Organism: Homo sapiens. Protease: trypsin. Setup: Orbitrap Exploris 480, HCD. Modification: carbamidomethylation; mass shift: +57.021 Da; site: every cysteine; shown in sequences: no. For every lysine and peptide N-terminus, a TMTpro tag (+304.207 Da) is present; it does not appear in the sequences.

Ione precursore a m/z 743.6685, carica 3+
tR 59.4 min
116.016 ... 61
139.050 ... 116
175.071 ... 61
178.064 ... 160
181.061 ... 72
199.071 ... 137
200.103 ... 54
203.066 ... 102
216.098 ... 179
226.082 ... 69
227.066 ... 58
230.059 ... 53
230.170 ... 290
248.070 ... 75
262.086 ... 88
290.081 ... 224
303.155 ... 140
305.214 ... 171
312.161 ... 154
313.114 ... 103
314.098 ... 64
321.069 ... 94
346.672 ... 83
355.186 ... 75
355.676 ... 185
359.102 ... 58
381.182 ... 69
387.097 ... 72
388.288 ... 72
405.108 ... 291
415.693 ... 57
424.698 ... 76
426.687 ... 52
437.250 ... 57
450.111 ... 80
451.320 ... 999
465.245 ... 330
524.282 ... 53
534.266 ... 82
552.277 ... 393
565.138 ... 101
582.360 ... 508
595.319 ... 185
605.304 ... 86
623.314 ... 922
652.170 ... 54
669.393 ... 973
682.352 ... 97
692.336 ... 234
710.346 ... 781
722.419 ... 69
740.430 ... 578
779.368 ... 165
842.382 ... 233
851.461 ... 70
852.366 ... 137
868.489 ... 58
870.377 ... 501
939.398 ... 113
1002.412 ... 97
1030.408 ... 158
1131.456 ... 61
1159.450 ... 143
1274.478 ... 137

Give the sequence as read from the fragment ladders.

Since the precursor at m/z 743.6685 has charge 3+, its neutral mass is 2227.984 Da.

y ladder, starting at 19.018 for water plus a proton, read from the C-terminus:
y1 451.320: +432.302 = K(+304.21)
y2 582.360: +131.040 = M
y3 669.393: +87.033 = S
y4 740.430: +71.037 = A
y5 868.489: +128.059 = Q
Taking the last y ion from MH+ leaves 1360.50 = a gap that this step does not resolve

b ions read from the N-terminal end; the starting point is a proton (1.007):
b1 465.245: +464.238 = C(+57.02) with the terminal +304.21
b2 552.277: +87.032 = S
b3 623.314: +71.037 = A
b4 710.346: +87.032 = S
b5 870.377: +160.031 = C(+57.02)
b6 1030.408: +160.031 = C(+57.02)
b7 1159.450: +129.042 = E
b8 1274.478: +115.028 = D

Given the precursor mass, the b ion at 1274.478 and the y ion at 868.489 break bonds that are 87.03 apart: S

The peptide assignment is CSASCCEDSQASMK, for which the calculated mass is 2227.983 Da.

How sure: firm
Fragment annotation: int. DS-CO at 175.071 | int. QA at 200.103 | int. DS at 203.066 | int. SQ at 216.098 | int. SC-H2O at 230.059 | int. SC at 248.070 | int. CE-CO at 262.086 | int. CE at 290.081 | tag ion at 305.214 | int. CC at 321.069 | int. CED-H2O at 387.097 | int. CED at 405.108 | a1 at 437.250 | int. CCE at 450.111 | y1 at 451.320 | b1 at 465.245 | a2 at 524.282 | b2-H2O at 534.266 | b2 at 552.277 | int. CCED at 565.138 | y2 at 582.360 | a3 at 595.319 | b3-H2O at 605.304 | b3 at 623.314 | y3 at 669.393 | a4 at 682.352 | b4-H2O at 692.336 | b4 at 710.346 | y4-H2O at 722.419 | y4 at 740.430 | a5 at 842.382 | y5-NH3 at 851.461 | b5-H2O at 852.366 | y5 at 868.489 | b5 at 870.377 | a6 at 1002.412 | b6 at 1030.408 | a7 at 1131.456 | b7 at 1159.450 | b8 at 1274.478